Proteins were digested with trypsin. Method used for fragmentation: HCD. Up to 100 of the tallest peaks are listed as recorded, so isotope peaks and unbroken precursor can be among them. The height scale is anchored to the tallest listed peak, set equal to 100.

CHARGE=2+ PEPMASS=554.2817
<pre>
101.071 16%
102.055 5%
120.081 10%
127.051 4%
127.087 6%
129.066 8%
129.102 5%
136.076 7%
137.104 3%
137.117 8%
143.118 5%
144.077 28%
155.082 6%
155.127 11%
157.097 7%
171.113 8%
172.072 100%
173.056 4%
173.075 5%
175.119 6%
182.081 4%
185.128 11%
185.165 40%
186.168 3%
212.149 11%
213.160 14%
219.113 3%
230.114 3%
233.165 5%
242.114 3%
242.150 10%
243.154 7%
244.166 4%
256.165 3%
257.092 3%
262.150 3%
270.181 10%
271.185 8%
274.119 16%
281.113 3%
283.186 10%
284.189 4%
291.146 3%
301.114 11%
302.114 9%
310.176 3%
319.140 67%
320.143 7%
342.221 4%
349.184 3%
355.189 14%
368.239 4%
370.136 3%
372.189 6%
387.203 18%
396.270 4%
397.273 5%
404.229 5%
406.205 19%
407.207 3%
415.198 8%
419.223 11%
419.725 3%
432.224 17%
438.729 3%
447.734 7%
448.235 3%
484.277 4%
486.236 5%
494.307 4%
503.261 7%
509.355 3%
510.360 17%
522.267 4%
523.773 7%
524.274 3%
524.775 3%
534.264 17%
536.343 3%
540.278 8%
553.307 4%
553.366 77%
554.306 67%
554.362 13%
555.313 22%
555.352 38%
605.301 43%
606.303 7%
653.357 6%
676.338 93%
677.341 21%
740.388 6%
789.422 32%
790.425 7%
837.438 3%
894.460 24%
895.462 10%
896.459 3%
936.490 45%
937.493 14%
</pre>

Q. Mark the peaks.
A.
ion	m/z
Imm-Q	101.071
Imm-F	120.081
a1+	144.077
b1+	172.072
b1+ isotope	173.075
y1+	175.119
int IA	185.128
int IAA	256.165
y2+	262.150
a2+	291.146
b2-NH3+	302.114
b2+	319.140
b2+ isotope	320.143
y3+	349.184
a3+	404.229
y4+	406.205
y4+ isotope	407.207
b3-NH3+	415.198
b3+	432.224
b4-NH3+	486.236
b4+	503.261
y5+	534.264
y6+	605.301
y6+ isotope	606.303
y7+	676.338
y7+ isotope	677.341
y8+	789.422
y8+ isotope	790.425
y9+	936.490
y9+ isotope	937.493

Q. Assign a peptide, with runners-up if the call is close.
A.
- (+43.01)-QFIAAQGSSR - confident, 99%

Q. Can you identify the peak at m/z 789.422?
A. m/z 789.422 is due to y8+, that is, the last 8 residues (IAAQGSSR), charge 1+.

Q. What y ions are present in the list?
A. y1, y2, y3, y4, y5, y6, y7, y8 and y9.

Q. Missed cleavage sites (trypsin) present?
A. The peptide contains none.